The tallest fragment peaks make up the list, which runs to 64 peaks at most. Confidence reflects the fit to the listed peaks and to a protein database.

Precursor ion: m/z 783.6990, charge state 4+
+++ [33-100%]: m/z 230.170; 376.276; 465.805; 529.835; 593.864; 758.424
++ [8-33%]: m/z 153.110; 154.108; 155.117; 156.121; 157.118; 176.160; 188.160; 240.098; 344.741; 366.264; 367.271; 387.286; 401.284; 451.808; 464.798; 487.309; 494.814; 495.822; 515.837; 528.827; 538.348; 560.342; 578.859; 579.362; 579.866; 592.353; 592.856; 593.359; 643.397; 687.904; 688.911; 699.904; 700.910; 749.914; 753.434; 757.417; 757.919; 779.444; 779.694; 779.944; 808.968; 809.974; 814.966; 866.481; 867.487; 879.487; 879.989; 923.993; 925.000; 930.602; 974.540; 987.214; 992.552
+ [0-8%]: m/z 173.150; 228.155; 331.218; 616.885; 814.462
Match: (tmt)-VK(tmt)LEQQVDDLEGSLEQEK(tmt)K(tmt) [favoured, 70%] or INVK(tmt)LEQQTDDLEGSLEQEK(tmt)K(tmt) [outside chance, 15%]
The fragments do not clearly separate these candidates.
Observed mass: 3130.767 Da
Ion assignments for the leading candidate: cleaved tag = 230.17; y2²⁺ = 367.27; y1 = 376.28; y4-NH3²⁺ = 487.31; y4²⁺ = 495.82; y5²⁺ = 560.34; y6²⁺ = 616.89; y8²⁺ = 688.91; y9²⁺ = 753.43; prec-NH3⁴⁺ = 779.44; prec-NH3⁴⁺ iso1 = 779.69; prec-NH3⁴⁺ iso2 = 779.94; y10²⁺ = 809.97; y11²⁺ = 867.49; y12²⁺ = 925.00; y13²⁺ = 974.54

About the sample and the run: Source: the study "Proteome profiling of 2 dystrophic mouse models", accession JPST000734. Sample organism: Mus musculus. Sample details: strain: C57BL/6 background; material: tibialis anterior muscle; health: mixed: healthy and Duchenne muscular dystrophy models; multiplexed genotypes: wild type, mdx, mdx52 (3 mice each); fraction: IEF fraction 48. Cleaved with trypsin. Tandem mass spectra were obtained on Q Exactive by means of HCD fragmentation.